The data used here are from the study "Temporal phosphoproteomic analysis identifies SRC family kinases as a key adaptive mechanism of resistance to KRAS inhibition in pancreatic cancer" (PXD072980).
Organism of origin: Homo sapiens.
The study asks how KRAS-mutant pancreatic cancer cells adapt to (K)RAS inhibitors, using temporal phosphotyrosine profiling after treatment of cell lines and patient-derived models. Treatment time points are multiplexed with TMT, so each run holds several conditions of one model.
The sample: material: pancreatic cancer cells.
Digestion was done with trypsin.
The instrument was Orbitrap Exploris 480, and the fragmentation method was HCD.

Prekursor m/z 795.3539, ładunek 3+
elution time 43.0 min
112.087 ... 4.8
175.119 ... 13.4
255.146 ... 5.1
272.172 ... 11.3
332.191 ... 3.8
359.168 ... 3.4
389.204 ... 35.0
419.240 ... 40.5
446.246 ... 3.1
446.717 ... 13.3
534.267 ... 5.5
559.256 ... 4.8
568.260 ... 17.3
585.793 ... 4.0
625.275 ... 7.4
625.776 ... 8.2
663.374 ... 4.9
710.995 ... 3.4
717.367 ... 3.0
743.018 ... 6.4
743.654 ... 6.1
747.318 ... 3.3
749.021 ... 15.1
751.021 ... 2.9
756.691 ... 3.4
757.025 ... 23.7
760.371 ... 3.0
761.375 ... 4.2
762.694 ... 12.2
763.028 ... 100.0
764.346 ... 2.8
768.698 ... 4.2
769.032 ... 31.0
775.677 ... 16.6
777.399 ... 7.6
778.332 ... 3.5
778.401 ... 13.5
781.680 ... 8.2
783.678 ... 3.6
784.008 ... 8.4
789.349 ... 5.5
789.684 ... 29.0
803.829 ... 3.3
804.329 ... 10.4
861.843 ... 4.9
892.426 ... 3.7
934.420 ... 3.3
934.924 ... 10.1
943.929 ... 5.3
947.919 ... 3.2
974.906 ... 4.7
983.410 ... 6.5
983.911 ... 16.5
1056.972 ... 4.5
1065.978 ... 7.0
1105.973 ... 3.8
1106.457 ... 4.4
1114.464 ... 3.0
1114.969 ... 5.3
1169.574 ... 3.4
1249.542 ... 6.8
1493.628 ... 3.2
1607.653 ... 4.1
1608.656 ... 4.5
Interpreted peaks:
R-NH3 immonium: 112.087
y1: 175.119
y2-NH3: 255.146
y2: 272.172
b3++: 332.191
internal-DSR: 359.168
y6++: 389.204
y3: 419.240
b5++: 446.246
y7++: 446.717
y4: 534.267
y9++: 568.260
b7++: 625.275
y10++: 625.776
b3: 663.374
y6-NH3: 760.371
b4-NH3: 761.375
parent-H3PO4+++: 762.694
y6: 777.399
b4: 778.401
parent-H2O+++: 789.349
parent-NH3+++: 789.684
y12++: 803.829
b10++: 804.329
y7: 892.426
b13-NH3++: 974.906
b13++: 983.410
b7: 1249.542
b10: 1607.653
b10 M+1: 1608.656
Call: (tmtpro)-SRDDLY(ph)DQDDSRDFPR
Probability: 99%
Other contenders: nothing close
Modified residues: a TMTpro tag on the N-terminus and phosphorylation on Y6
Formula: C90[13C]7H148N27[15N]2O39P
Mass error: -0.2 ppm
Cleavages seen: 11 of 15
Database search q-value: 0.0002
Protein: Lipolysis-stimulated lipoprotein receptor (LSR, Q86X29)
Location: 530-545
Taxon: Homo sapiens